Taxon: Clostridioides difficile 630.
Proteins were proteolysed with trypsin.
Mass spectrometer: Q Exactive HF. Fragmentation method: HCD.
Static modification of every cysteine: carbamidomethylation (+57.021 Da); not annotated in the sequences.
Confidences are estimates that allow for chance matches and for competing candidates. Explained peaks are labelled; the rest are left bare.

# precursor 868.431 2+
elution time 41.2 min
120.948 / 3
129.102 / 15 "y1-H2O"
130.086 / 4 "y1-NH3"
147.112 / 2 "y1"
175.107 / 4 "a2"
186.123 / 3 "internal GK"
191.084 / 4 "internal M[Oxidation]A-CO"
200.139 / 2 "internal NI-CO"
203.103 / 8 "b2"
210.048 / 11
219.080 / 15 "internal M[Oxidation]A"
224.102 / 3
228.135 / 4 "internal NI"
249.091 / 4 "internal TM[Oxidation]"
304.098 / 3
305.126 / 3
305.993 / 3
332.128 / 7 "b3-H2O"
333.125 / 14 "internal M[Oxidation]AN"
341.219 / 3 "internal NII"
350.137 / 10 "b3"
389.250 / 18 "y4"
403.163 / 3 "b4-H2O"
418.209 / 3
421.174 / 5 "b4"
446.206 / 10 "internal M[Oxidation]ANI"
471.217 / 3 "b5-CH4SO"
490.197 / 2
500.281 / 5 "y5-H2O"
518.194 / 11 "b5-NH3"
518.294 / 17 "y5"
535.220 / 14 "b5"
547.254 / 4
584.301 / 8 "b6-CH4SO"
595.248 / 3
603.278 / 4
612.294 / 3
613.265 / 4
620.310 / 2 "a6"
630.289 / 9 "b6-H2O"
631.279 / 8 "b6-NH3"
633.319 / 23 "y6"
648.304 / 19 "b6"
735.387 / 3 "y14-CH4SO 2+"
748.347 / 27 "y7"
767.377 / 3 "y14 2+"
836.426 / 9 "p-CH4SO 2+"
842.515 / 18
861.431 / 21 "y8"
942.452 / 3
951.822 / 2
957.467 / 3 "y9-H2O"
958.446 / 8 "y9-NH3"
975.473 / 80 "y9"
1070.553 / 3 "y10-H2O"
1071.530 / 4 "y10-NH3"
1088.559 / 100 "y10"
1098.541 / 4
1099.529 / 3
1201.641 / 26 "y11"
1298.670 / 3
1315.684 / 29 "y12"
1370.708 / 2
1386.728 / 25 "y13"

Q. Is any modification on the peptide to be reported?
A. Yes, the peptide carries oxidation on M3.

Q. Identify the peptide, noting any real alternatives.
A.
* TTM[Oxidation]ANIINIDDEGGKK (confident, 99%)